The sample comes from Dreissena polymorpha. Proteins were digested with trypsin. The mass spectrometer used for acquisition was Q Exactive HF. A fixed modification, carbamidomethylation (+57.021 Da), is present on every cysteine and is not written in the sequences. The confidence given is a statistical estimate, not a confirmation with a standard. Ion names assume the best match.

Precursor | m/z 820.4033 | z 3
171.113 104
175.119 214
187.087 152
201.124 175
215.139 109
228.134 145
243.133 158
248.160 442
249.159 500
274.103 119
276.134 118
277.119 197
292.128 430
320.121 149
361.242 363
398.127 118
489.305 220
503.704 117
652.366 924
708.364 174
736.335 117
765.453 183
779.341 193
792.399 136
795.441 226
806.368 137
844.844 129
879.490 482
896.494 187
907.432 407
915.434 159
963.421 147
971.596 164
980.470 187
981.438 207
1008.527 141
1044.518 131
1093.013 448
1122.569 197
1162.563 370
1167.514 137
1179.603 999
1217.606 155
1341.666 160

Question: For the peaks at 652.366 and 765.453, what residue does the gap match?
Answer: gap=113.087; residue=leucine or isoleucine (L/I); residue mass=113.084

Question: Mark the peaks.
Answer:
248.160 → y2 +TK
361.242 → y3 +L
489.305 → y4 +Q
652.366 → y5 +Y
765.453 → y6 +I
879.490 → y7 +N
1008.527 → y8 +E
1122.569 → y9 +N
1179.603 → y10 +G
276.134 → b3 +AGF
981.438 → b10
1167.514 → b11 +W
1162.563 → y10-NH3
963.421 → b10-H2O
171.113 → int LG
201.124 → int LS
215.139 → int LT
228.134 → int NI
274.103 → int SGE
277.119 → int EF
292.128 → int YQ

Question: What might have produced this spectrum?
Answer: AGFGDLSGEFWLGNENIYQLTK (99%)

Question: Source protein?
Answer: Fibrinogen C-terminal domain-containing protein (DPMN_145215, A0A9D4F7Y5), residues 337 to 358; it is shared, with other genes numbering 1.

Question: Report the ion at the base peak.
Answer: Identity of m/z 1179.603: y10 - the last 10 residues (GNENIYQLTK), charge 1+.